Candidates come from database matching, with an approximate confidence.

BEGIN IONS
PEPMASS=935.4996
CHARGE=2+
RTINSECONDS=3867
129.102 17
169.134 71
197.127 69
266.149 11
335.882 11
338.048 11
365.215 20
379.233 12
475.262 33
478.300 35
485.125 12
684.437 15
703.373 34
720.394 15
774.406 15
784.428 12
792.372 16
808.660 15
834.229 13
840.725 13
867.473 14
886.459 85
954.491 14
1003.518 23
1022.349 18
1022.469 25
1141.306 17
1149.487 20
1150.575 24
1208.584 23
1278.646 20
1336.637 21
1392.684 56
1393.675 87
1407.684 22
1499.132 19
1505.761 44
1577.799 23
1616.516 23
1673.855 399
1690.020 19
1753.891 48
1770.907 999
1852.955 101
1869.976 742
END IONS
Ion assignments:
* 169.134 = a2
* 197.127 = b2
* 266.149 = int(PPA)
* 365.215 = b4
* 379.233 = int(PPAI)
* 475.262 = y4
* 478.300 = b5
* 703.373 = y6
* 720.394 = b7
* 774.406 = y7
* 867.473 = b8
* 1003.518 = y9
* 1150.575 = y10
* 1278.646 = y11
* 1392.684 = y12
* 1393.675 = y12 13C
* 1505.761 = y13
* 1673.855 = y15
* 1753.891 = y16-17
* 1770.907 = y16
* 1869.976 = precursor
Rank 1: VPPAINQFTQALDRQTA
Certainty: confident
Modified residues: none | Molecular formula: C82H132N24O26 | Calculated monoisotopic mass: 1868.9745 Da | Share of listed intensity explained: 83% | Cleavages seen: 10 of 16 | Protein match: Large ribosomal subunit protein eL8 (RPL7A, Q2TBQ5) | Position in protein: 76-92 | Taxon: Bos taurus | Measured neutral mass: 1868.985 Da

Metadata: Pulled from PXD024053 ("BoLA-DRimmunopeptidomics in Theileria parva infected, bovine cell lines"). The sample analysed here came from Bos taurus. Immunopeptidomics of Theileria parva-infected bovine lymphocyte cell lines with defined BoLA genotypes, to identify parasite peptides presented by BoLA-I and BoLA-DR as candidate T-cell antigens. These runs hold BoLA-DR (ILA-21) eluted peptides from individual cell lines, split into pooled odd and even HPLC fractions. Proteolytic digestion was not part of the sample preparation.